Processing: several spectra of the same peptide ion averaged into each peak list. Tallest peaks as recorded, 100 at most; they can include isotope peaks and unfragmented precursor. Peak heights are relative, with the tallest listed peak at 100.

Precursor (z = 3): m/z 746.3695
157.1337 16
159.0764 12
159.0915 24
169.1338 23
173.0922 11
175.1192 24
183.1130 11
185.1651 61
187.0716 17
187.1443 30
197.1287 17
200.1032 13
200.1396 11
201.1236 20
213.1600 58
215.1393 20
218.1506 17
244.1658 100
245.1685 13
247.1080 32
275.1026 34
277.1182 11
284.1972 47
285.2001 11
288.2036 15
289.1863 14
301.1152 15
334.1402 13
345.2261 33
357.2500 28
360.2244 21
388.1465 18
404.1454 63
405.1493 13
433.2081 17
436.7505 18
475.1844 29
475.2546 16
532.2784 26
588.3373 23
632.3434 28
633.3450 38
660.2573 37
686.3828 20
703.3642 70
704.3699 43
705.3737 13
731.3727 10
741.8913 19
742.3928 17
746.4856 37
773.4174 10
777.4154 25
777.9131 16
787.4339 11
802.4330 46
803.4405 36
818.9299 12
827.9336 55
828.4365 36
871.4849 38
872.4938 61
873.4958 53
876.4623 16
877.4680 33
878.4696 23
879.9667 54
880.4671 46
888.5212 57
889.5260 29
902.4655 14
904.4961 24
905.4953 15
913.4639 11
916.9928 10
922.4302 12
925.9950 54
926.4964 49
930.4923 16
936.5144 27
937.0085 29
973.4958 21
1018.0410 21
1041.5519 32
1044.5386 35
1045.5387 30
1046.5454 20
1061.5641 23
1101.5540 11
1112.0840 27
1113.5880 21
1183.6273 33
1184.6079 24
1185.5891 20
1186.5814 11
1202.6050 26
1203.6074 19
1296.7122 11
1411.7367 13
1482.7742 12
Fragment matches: y2 +AK 218.1506, y3 +A 289.1863, y4 +A 360.2244, y5 +D 475.2546, y6 +L 588.3373, y7 +D 703.3642, y8 +V 802.4330, y9 +Q 930.4923, b2 +LV 213.1600, b3 +A 284.1972, y2-H2O 200.1396, y2-NH3 201.1236, y9-NH3 913.4639, y12-H2O 1185.5891, a2 185.1651, b3 isotope 285.2001, y7 isotope 704.3699, y7 2nd isotope 705.3737, y8 isotope 803.4405, y12-H2O isotope 1186.5814
Possible identities:
#1 LVAIGC(cam)FC(cam)IGTN(deam)QVDLDAAAK (0.99)
Mods: carbamidomethylation on C6, carbamidomethylation on C8 and deamidation on N12
Theoretical neutral mass: 2236.0868 Da
Matched intensity: 21%
Bond coverage: 10 of 20
Source protein: D-3-phosphoglycerate dehydrogenase (serA, P0A9T0)
Residues: 76-96
Protein's organism: Escherichia coli

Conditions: The sample was obtained from Escherichia coli. Fragmentation mode: HCD.